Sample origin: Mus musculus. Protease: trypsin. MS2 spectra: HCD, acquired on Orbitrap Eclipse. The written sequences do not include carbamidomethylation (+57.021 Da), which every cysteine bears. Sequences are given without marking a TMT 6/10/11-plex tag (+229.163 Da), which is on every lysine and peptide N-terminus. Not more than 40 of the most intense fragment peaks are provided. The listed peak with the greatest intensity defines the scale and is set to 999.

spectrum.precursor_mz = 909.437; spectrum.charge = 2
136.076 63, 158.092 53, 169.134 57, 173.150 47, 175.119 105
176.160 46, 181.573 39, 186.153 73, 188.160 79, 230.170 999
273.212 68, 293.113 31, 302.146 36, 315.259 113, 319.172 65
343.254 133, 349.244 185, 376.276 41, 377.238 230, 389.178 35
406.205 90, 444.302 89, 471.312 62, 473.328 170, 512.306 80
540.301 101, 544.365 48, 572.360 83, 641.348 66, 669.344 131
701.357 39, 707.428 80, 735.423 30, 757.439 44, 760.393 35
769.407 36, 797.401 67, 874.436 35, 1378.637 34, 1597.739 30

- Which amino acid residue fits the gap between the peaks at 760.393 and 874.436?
  The gap comes to 114.043. The residue that fits is asparagine (N), residue mass 114.043.

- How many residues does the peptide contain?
  The peptide has 14 residues.

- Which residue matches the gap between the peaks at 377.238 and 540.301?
  The observed gap, 163.063, agrees with the residue mass of tyrosine (Y), 163.063.

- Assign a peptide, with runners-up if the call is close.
  * FYEQM[Oxidation]NGPVTSGSR | confident, 99%

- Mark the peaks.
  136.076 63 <Imm-Y>, 158.092 53 <y1-NH3>, 169.134 57 <?>, 173.150 47 <?>, 175.119 105 <y1>
176.160 46 <?>, 181.573 39 <?>, 186.153 73 <?>, 188.160 79 <?>, 230.170 999 <intact tag>
273.212 68 <?>, 293.113 31 <?>, 302.146 36 <y3-NH3>, 315.259 113 <?>, 319.172 65 <y3>
343.254 133 <?>, 349.244 185 <a1>, 376.276 41 <?>, 377.238 230 <b1>, 389.178 35 <y4-NH3>
406.205 90 <y4>, 444.302 89 <?>, 471.312 62 <?>, 473.328 170 <?>, 512.306 80 <a2>
540.301 101 <b2>, 544.365 48 <?>, 572.360 83 <?>, 641.348 66 <a3>, 669.344 131 <b3>
701.357 39 <?>, 707.428 80 <?>, 735.423 30 <?>, 757.439 44 <?>, 760.393 35 <y8>
769.407 36 <a4>, 797.401 67 <b4>, 874.436 35 <y9>, 1378.637 34 <?>, 1597.739 30 <?>